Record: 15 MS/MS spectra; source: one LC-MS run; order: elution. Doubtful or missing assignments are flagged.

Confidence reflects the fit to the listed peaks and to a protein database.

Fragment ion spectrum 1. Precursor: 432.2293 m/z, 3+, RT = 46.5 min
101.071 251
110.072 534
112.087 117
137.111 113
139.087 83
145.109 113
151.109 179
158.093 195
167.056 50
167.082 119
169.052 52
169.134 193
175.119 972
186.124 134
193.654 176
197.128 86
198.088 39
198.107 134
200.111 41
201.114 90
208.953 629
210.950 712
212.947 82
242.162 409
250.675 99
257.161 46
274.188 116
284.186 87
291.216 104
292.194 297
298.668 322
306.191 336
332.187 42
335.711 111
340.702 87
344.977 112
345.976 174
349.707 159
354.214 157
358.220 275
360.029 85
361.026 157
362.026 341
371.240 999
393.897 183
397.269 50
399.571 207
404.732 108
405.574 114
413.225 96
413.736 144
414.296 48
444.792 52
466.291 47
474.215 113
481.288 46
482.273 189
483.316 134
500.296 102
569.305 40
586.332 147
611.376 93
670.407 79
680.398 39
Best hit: (itraq4)-RIS(ph)QSQPVR
Probability correct: 99%
Fragment matches: 175.119 y1+ +R, 274.188 y2+ +V, 371.240 y3+ +P, 186.124 y3++, 586.332 y5+ +SQ, 151.109 b1++ +(itraq4)-R, 414.296 b2+ +I, 158.093 y1-NH3+, 257.161 y2-NH3+, 354.214 y3-NH3+, 481.288 y4-H2O+, 482.273 y4-NH3+, 569.305 y5-NH3+, 397.269 b2-NH3+, 483.316 b3-H3PO4+, 242.162 b3-H3PO4++, 611.376 b4-H3PO4+, 306.191 b4-H3PO4++, 349.707 b5-H3PO4++, 413.736 b6-H3PO4++, 399.571 precursor-H3PO4+++, 169.134 PV-CO internal, 197.128 PV internal, 101.071 imm Q, 112.087 imm R-NH3, 145.109 whole tag

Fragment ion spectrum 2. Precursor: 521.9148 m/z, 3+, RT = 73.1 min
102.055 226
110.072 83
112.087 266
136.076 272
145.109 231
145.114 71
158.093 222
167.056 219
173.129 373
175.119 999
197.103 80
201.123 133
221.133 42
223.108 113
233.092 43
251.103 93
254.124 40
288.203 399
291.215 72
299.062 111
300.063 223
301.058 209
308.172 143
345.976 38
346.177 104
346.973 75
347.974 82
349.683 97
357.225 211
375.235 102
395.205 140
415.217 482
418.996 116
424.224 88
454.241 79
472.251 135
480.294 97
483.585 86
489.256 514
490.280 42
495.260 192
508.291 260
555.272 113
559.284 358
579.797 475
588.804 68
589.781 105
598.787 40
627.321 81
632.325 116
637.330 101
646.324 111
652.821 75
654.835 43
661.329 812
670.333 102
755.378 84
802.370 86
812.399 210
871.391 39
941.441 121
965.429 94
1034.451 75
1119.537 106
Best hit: (itraq4)-YSLEGGRSDS(ph)LR
Probability correct: 98%
Fragment matches: 175.119 y1+ +R, 288.203 y2+ +L, 308.172 b1+ +(itraq4)-Y, 395.205 b2+ +S, 508.291 b3+ +L, 637.330 b4+ +E, 454.241 b7++ +GGR, 555.272 b9++ +SD, 158.093 y1-NH3+, 357.225 y3-H3PO4+, 472.251 y4-H3PO4+, 559.284 y5-H3PO4+, 415.217 y8-H3PO4++, 579.797 y11-H3PO4++, 490.280 b3-H2O+, 589.781 b10-H3PO4++, 646.324 b11-H3PO4++, 480.294 a3+, 489.256 precursor-H3PO4+++, 173.129 SL-CO internal, 201.123 SL internal, 102.055 imm E, 112.087 imm R-NH3, 136.076 imm Y, 145.109 whole tag

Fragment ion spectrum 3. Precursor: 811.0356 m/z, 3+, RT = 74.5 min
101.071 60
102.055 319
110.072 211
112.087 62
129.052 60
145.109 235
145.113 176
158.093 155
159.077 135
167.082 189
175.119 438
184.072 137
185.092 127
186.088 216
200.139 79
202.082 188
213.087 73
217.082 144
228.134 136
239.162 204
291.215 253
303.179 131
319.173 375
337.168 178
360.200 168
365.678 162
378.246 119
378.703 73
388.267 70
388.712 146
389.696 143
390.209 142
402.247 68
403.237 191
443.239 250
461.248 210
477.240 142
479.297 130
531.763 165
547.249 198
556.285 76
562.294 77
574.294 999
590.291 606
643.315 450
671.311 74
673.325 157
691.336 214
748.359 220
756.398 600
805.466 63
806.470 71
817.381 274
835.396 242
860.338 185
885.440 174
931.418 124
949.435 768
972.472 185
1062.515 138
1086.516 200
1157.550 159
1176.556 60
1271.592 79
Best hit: (itraq4)-SAGTETGSNINANSELS(ph)PSAGSR
Probability correct: 99%
Fragment matches: 175.119 y1+ +R, 319.173 y3+ +GS, 390.209 y4+ +A, 477.240 y5+ +S, 574.294 y6+ +P, 303.179 b2+ +(itraq4)-SA, 360.200 b3+ +G, 461.248 b4+ +T, 590.291 b5+ +E, 691.336 b6+ +T, 748.359 b7+ +G, 835.396 b8+ +S, 949.435 b9+ +N, 1062.515 b10+ +I, 1176.556 b11+ +N, 158.093 y1-NH3+, 556.285 y6-H2O+, 643.315 y7-H3PO4+, 756.398 y8-H3PO4+, 378.703 y8-H3PO4++, 885.440 y9-H3PO4+, 972.472 y10-H3PO4+, 1086.516 y11-H3PO4+, 1157.550 y12-H3PO4+, 1271.592 y13-H3PO4+, 443.239 b4-H2O+, 673.325 b6-H2O+, 817.381 b8-H2O+, 931.418 b9-H2O+, 562.294 a5+, 159.077 GT internal, 167.082 PS-H2O internal, 184.072 SN-H2O internal, 185.092 PS internal, 186.088 NA internal, 200.139 NI-CO internal, 202.082 SN internal, 217.082 SE internal, 228.134 NI internal, 102.055 imm E, 112.087 imm R-NH3, 145.109 whole tag

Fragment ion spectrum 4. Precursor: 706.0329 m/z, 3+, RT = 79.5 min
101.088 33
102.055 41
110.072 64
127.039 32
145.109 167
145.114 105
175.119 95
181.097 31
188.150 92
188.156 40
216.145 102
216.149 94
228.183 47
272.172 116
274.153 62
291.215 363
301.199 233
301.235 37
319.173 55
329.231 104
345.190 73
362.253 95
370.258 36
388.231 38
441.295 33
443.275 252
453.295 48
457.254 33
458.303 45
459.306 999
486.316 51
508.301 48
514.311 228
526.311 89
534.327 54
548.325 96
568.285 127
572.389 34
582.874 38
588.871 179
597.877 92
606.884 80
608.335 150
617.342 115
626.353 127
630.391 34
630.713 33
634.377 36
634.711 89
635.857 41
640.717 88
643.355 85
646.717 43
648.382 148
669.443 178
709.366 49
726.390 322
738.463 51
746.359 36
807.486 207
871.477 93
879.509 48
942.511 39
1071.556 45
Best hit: (itraq4)-ALNAET(ph)PK(itraq4)SS(ph)PLPAK(itraq4)
Probability correct: 90%
Alternatives: (itraq4)-ALNAET(ph)PK(itraq4)S(ph)SPLPAK(itraq4) [5%]
The site of the modification is ambiguous.
Fragment matches for the first candidate: 291.215 y1+ +K(itraq4), 362.253 y2+ +A, 459.306 y3+ +P, 572.389 y4+ +L, 669.443 y5+ +P, 216.145 b1+ +(itraq4)-A, 329.231 b2+ +L, 443.275 b3+ +N, 514.311 b4+ +A, 643.355 b5+ +E, 441.295 y3-H2O+, 738.463 y6-H3PO4+, 597.877 y9-H3PO4++, 726.390 b6-H3PO4+, 548.325 b8-H3PO4++, 188.150 a1+, 301.235 a2+, 486.316 a4+, 370.258 PK(itraq4) internal, 102.055 imm E, 145.109 whole tag

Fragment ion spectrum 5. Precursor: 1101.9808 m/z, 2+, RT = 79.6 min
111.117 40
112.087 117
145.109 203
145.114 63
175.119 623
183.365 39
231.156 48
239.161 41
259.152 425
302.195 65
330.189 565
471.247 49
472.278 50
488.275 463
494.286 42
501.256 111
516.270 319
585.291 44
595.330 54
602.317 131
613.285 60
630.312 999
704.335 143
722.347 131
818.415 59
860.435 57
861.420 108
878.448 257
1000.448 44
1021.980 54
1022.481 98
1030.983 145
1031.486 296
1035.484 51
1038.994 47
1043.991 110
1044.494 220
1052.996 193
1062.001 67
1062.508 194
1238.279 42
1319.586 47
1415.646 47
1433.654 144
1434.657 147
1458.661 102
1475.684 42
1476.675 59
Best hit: (itraq4)-NAWNPSGEGTS(ph)PGETYRR
Probability correct: 80%
Alternatives: (itraq4)-NAWNPSGEGT(ph)SPGETYRR [5%]; something else [15%]
The site of the modification is ambiguous.
Fragment matches for the first candidate: 175.119 y1+ +R, 494.286 y3+ +YR, 595.330 y4+ +T, 878.448 y7+ +PGE, 259.152 b1+ +(itraq4)-N, 330.189 b2+ +A, 516.270 b3+ +W, 630.312 b4+ +N, 860.435 y7-H2O+, 861.420 y7-NH3+, 1475.684 y14-H3PO4+, 613.285 b4-NH3+, 231.156 a1+, 302.195 a2+, 488.275 a3+, 602.317 a4+, 1052.996 precursor-H3PO4++, 704.335 PGETYR internal, 112.087 imm R-NH3, 145.109 whole tag

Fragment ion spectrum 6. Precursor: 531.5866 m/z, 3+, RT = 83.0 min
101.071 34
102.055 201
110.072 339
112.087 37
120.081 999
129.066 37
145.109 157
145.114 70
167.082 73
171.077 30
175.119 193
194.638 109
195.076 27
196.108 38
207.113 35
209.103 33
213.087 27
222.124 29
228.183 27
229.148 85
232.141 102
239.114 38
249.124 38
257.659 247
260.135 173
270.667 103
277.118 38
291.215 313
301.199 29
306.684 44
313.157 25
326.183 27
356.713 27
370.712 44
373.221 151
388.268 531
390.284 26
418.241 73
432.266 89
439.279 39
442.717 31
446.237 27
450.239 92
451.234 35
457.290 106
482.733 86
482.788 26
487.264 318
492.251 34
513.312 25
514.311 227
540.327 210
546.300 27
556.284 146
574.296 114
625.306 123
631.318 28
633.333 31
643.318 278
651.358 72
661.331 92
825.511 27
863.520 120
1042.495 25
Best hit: (itraq4)-DLNSSFETS(ph)PK(itraq4)
Probability correct: 98%
Fragment matches: 291.215 y1+ +K(itraq4), 388.268 y2+ +P, 194.638 y2++, 260.135 b1+ +(itraq4)-D, 373.221 b2+ +L, 487.264 b3+ +N, 574.296 b4+ +S, 661.331 b5+ +S, 457.290 y3-H3PO4+, 229.148 y3-H3PO4++, 556.284 b4-H2O+, 643.318 b5-H2O+, 232.141 a1+, 546.300 a4+, 633.333 a5+, 249.124 FE-CO internal, 277.118 FE internal, 102.055 imm E, 120.081 imm F, 145.109 whole tag

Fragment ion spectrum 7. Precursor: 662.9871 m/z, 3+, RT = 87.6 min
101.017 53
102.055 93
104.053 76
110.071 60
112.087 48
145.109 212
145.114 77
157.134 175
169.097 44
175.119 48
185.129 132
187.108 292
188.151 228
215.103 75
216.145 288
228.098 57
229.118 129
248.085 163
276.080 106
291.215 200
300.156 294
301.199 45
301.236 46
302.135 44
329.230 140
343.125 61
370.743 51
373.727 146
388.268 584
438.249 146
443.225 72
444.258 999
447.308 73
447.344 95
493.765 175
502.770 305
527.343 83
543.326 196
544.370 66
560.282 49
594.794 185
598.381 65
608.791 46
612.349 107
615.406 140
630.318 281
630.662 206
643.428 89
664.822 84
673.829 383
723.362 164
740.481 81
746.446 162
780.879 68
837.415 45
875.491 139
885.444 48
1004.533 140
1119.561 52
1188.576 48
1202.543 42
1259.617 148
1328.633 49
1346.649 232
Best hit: (itraq4)-ALDVSAS(ph)DEEMARPK(itraq4)
Probability correct: 98%
Fragment matches: 291.215 y1+ +K(itraq4), 388.268 y2+ +P, 544.370 y3+ +R, 615.406 y4+ +A, 746.446 y5+ +M, 373.727 y5++, 875.491 y6+ +E, 438.249 y6++, 1004.533 y7+ +E, 502.770 y7++, 1119.561 y8+ +D, 560.282 y8++, 216.145 b1+ +(itraq4)-A, 329.230 b2+ +L, 444.258 b3+ +D, 543.326 b4+ +V, 527.343 y3-NH3+, 598.381 y4-NH3+, 493.765 y7-H2O++, 1188.576 y9-H3PO4+, 594.794 y9-H3PO4++, 1259.617 y10-H3PO4+, 1346.649 y11-H3PO4+, 673.829 y11-H3PO4++, 723.362 y12-H3PO4++, 780.879 y13-H3PO4++, 837.415 y14-H3PO4++, 612.349 b5-H2O+, 885.444 b8-H3PO4+, 188.151 a1+, 301.236 a2+, 169.097 VS-H2O internal, 187.108 VS internal, 215.103 DV internal, 229.118 LD internal, 302.135 DVS internal, 102.055 imm E, 104.053 imm M, 112.087 imm R-NH3, 145.109 whole tag

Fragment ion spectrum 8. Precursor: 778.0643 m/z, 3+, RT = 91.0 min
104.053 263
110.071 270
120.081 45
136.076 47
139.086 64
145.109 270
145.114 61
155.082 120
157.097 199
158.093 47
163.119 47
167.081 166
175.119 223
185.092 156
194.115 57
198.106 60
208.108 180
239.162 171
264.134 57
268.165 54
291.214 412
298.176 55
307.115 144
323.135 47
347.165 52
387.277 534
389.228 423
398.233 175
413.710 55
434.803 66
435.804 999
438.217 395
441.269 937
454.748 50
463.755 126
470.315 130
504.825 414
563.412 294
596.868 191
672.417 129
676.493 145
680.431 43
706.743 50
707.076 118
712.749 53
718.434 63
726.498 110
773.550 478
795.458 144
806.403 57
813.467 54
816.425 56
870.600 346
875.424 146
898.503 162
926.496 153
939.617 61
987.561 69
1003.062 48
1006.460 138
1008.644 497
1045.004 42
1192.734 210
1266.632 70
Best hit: (itraq4)-RAS(ph)PGLSMPSSS(ph)PPIK(itraq4)K(itraq4)
Probability correct: 95%
Fragment matches: 291.214 y1+ +K(itraq4), 563.412 y2+ +K(itraq4), 676.493 y3+ +I, 773.550 y4+ +P, 387.277 y4++, 870.600 y5+ +P, 435.804 y5++, 347.165 b5++, 806.403 b6+ +L, 939.617 y6-H3PO4+, 470.315 y6-H3PO4++, 441.269 b3-H3PO4+, 298.176 b5-H3PO4++, 795.458 b7-H3PO4+, 875.424 b7-H2O+, 398.233 b7-H3PO4++, 438.217 b7-H2O++, 926.496 b8-H3PO4+, 1006.460 b8-H2O+, 463.755 b8-H3PO4++, 155.082 PG internal, 157.097 PS-CO internal, 167.081 PS-H2O internal, 185.092 PS internal, 268.165 PGL internal, 104.053 imm M, 145.109 whole tag

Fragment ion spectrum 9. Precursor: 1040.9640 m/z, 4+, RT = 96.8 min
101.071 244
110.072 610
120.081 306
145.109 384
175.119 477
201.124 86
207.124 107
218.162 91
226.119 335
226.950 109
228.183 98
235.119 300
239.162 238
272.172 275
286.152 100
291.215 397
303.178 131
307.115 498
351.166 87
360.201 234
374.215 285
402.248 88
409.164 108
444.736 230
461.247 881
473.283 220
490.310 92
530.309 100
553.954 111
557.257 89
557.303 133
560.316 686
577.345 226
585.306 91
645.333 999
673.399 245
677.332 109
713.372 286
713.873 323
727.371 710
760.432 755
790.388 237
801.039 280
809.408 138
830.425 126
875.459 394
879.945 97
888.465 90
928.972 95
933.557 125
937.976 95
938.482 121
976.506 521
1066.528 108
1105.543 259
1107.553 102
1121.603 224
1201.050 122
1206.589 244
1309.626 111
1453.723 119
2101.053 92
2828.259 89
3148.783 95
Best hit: (itraq4)-TGGIGDSRPPSFHPHAS(ph)GGSQENLDNDTETDSLVSAQR
Probability correct: 45%
Alternatives: (itraq4)-TGGIGDSRPPSFHPHASGGS(ph)QENLDNDTETDSLVSAQR [40%]; something else [15%]
The site of the modification is ambiguous.
Fragment matches for the first candidate: 175.119 y1+ +R, 374.215 y3+ +AQ, 461.247 y4+ +S, 560.316 y5+ +V, 673.399 y6+ +L, 760.432 y7+ +S, 875.459 y8+ +D, 976.506 y9+ +T, 1105.543 y10+ +E, 1206.589 y11+ +T, 303.178 b2+ +(itraq4)-TG, 360.201 b3+ +G, 473.283 b4+ +I, 530.309 b5+ +G, 645.333 b6+ +D, 888.465 b8+ +SR, 444.736 b8++, 585.306 b11++ +PPS, 1453.723 b13+ +FH, 727.371 b13++, 879.945 b16++ +PHA, 286.152 y2-NH3+, 218.162 a1+, 201.124 SL internal, 207.124 HP-CO internal, 235.119 HP internal, 101.071 imm Q, 110.072 imm H, 120.081 imm F, 145.109 whole tag

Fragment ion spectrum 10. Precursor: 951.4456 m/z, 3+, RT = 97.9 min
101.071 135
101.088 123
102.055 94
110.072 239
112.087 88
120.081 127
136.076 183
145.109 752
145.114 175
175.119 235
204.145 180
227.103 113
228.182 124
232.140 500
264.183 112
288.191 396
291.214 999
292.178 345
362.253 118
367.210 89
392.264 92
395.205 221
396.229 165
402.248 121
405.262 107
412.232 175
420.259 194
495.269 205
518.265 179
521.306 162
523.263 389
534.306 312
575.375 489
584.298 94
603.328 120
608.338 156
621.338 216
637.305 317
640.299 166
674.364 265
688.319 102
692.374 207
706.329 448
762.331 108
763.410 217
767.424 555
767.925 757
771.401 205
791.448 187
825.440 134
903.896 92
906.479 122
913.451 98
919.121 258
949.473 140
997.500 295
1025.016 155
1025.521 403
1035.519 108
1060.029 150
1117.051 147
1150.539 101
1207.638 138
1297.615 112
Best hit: (itraq4)-SYQNS(ph)PSSEDGIRPLPEYSTEK(itraq4)
Probability correct: 99%
Fragment matches: 291.214 y1+ +K(itraq4), 420.259 y2+ +E, 521.306 y3+ +T, 608.338 y4+ +S, 771.401 y5+ +Y, 997.500 y7+ +PE, 1207.638 y9+ +PL, 767.424 y12++ +GIR, 1025.016 y17++, 232.140 b1+ +(itraq4)-S, 395.205 b2+ +Y, 523.263 b3+ +Q, 637.305 b4+ +N, 402.248 y2-H2O+, 706.329 b5-H3PO4+, 204.145 a1+, 367.210 a2+, 495.269 a3+, 101.071 imm Q, 102.055 imm E, 112.087 imm R-NH3, 136.076 imm Y, 145.109 whole tag, 767.925 y12++ iso1

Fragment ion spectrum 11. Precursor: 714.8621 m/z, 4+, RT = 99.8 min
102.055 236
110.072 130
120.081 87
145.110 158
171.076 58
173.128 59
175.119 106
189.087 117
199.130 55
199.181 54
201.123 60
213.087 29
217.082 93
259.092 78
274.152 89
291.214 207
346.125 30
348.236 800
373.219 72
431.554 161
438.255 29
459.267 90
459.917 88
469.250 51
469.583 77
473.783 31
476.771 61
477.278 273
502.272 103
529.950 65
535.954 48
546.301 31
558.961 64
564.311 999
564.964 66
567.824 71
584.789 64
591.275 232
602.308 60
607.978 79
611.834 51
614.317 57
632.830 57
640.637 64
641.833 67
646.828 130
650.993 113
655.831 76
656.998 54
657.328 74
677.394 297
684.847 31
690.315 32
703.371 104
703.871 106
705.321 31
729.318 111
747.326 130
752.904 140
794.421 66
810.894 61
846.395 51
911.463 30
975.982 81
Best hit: (itraq4)-ESTESS(ph)PGK(itraq4)HLVTSEELISEGK(itraq4)
Probability correct: 75%
Alternatives: (itraq4)-ESTES(ph)SPGK(itraq4)HLVTSEELISEGK(itraq4) [10%]
The site of the modification is ambiguous.
Fragment matches for the first candidate: 291.214 y1+ +K(itraq4), 348.236 y2+ +G, 477.278 y3+ +E, 564.311 y4+ +S, 677.394 y5+ +I, 274.152 b1+ +(itraq4)-E, 591.275 b4+ +STE, 810.894 b12++, 459.267 y3-H2O+, 546.301 y4-H2O+, 747.326 b6-H3PO4+, 655.831 b10-H3PO4++, 171.076 ST-H2O internal, 173.128 VT-CO internal, 189.087 ST internal, 201.123 VT internal, 217.082 ES internal, 259.092 EE internal, 346.125 SEE internal, 102.055 imm E, 110.072 imm H, 145.110 whole tag

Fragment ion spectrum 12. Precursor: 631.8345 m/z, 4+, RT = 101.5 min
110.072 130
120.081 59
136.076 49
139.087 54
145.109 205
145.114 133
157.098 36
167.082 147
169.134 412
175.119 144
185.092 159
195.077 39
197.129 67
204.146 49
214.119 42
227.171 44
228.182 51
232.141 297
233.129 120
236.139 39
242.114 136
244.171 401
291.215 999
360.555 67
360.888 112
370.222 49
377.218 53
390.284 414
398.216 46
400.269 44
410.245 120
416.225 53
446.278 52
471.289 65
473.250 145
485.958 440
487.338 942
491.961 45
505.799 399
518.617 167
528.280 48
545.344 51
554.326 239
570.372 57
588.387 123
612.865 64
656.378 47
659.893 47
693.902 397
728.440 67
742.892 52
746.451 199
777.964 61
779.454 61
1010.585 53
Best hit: (itraq4)-SPSGPVK(itraq4)S(ph)PPLS(ph)PVGTTPVK(itraq4)
Probability correct: 99%
Fragment matches: 291.215 y1+ +K(itraq4), 390.284 y2+ +V, 487.338 y3+ +P, 244.171 y3++, 588.387 y4+ +T, 746.451 y6+ +GT, 232.141 b1+ +(itraq4)-S, 416.225 b3+ +PS, 473.250 b4+ +G, 471.289 b7++ +PVK(itraq4), 570.372 y4-H2O+, 728.440 y6-H2O+, 659.893 y12-H3PO4++, 398.216 b3-H2O+, 1010.585 b8-H3PO4+, 505.799 b8-H3PO4++, 554.326 b9-H3PO4++, 742.892 b12-H3PO4++, 204.146 a1+, 157.098 VG internal, 167.082 PS-H2O internal, 169.134 PV-CO internal, 185.092 PS internal, 197.129 PV internal, 242.114 PSG internal, 145.109 whole tag

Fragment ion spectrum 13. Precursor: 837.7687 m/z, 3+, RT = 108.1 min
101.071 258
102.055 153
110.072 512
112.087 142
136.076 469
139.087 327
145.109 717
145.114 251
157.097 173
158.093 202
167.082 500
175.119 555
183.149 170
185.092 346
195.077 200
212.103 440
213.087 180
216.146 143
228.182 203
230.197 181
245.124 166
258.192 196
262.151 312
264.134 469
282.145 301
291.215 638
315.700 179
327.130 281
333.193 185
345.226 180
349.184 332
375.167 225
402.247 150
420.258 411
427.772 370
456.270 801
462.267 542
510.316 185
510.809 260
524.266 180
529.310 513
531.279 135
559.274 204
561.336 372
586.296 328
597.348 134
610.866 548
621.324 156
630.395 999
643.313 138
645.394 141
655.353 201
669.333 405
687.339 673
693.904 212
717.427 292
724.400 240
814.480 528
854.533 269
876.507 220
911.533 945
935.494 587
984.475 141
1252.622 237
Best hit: (itraq4)-LSPAK(itraq4)S(ph)PSLS(ph)PSPPSPIEK(itraq4)
Probability correct: 55%
Alternatives: (itraq4)-LSPAK(itraq4)S(ph)PSLSPS(ph)PPSPIEK(itraq4) [35%]; (itraq4)-LSPAK(itraq4)S(ph)PS(ph)LSPSPPSPIEK(itraq4) [10%]
The site of the modification is ambiguous.
Fragment matches for the first candidate: 291.215 y1+ +K(itraq4), 420.258 y2+ +E, 630.395 y4+ +PI, 315.700 y4++, 717.427 y5+ +S, 814.480 y6+ +P, 911.533 y7+ +P, 456.270 y7++, 258.192 b1+ +(itraq4)-L, 345.226 b2+ +S, 402.247 y2-H2O+, 854.533 b6-H3PO4+, 427.772 b6-H3PO4++, 230.197 a1+, 264.134 PSP-H2O internal, 282.145 PSP internal, 621.324 PPSPIE internal, 102.055 imm E, 145.109 whole tag

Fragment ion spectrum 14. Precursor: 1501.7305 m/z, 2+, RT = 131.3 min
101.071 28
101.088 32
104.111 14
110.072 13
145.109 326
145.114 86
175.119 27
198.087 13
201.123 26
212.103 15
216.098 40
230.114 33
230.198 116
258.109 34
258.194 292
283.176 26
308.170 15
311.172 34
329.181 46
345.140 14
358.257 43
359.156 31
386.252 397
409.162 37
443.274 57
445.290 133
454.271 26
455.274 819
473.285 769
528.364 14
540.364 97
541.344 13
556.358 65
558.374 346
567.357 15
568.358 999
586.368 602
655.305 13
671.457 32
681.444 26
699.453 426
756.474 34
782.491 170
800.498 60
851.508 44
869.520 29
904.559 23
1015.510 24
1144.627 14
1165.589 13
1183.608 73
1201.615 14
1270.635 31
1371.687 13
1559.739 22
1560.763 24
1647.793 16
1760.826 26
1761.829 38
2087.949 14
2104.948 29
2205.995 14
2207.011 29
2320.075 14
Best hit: (itraq4)-LQSLLTSQENSSTTS(ph)PARNSLTQEVS
Probability correct: 45%
Alternatives: (itraq4)-LQSLLTSQENSSTTSPARNSLTQEVS(ph) [20%]; (itraq4)-LQSLLTSQENSSTTSPARNS(ph)LTQEVS [10%]; something else [25%]
The site of the modification is ambiguous.
Fragment matches for the first candidate: 1201.615 y11+, 258.194 b1+ +(itraq4)-L, 386.252 b2+ +Q, 473.285 b3+ +S, 586.368 b4+ +L, 699.453 b5+ +L, 800.498 b6+ +T, 1144.627 b9+ +SQE, 1015.510 y9-H2O+, 1183.608 y11-H2O+, 1270.635 y12-H3PO4+, 1371.687 y13-H3PO4+, 455.274 b3-H2O+, 568.358 b4-H2O+, 681.444 b5-H2O+, 782.491 b6-H2O+, 869.520 b7-H2O+, 230.198 a1+, 358.257 a2+, 445.290 a3+, 558.374 a4+, 671.457 a5+, 198.087 QS-H2O internal, 201.123 SL internal, 212.103 TQ-H2O internal, 216.098 QS internal, 230.114 TQ internal, 258.109 QE internal, 311.172 QSL-H2O internal, 329.181 QSL internal, 345.140 SQE internal, 359.156 TQE internal, 101.071 imm Q, 145.109 whole tag

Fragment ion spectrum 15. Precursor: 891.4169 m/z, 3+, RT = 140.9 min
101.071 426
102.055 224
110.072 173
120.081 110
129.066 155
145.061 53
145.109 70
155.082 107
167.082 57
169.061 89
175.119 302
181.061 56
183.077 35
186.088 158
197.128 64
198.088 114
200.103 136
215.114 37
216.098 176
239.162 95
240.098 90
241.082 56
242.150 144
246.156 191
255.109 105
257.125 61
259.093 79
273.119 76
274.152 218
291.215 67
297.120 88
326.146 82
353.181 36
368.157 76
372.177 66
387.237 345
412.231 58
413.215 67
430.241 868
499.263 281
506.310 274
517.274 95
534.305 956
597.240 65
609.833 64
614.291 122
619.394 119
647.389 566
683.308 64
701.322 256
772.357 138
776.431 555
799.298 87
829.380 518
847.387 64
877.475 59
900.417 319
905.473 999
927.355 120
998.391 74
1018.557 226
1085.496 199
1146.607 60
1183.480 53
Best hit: (itraq4)-ELFIEEIQAGSQGQAGASDS(ph)PSAR
Probability correct: 99%
Fragment matches: 175.119 y1+ +R, 246.156 y2+ +A, 430.241 y4+ +PS, 597.240 y5+ +S(ph), 799.298 y7+ +SD, 927.355 y9+ +GA, 998.391 y10+ +A, 1183.480 y12+ +GQ, 274.152 b1+ +(itraq4)-E, 387.237 b2+ +L, 534.305 b3+ +F, 647.389 b4+ +I, 776.431 b5+ +E, 905.473 b6+ +E, 1018.557 b7+ +I, 1146.607 b8+ +Q, 412.231 y4-H2O+, 413.215 y4-NH3+, 499.263 y5-H3PO4+, 614.291 y6-H3PO4+, 701.322 y7-H3PO4+, 772.357 y8-H3PO4+, 829.380 y9-H3PO4+, 900.417 y10-H3PO4+, 1085.496 y12-H3PO4+, 506.310 a3+, 619.394 a4+, 877.475 a6+, 129.066 AG internal, 145.061 GS internal, 186.088 QG internal, 198.088 SQ-H2O internal, 200.103 QA internal, 216.098 SQ internal, 241.082 EE-H2O internal, 242.150 IQ internal, 255.109 GSQ-H2O internal, 257.125 QAG internal, 259.093 EE internal, 273.119 GSQ internal, 372.177 IEE internal, 101.071 imm Q, 102.055 imm E, 120.081 imm F, 145.109 whole tag

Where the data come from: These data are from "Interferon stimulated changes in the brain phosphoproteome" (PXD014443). Taxon: Mus musculus. Sample details: material: primary astrocytes; extract: singly phosphorylated peptides; fraction: 2. The protease here was trypsin. The spectra were recorded on Q Exactive.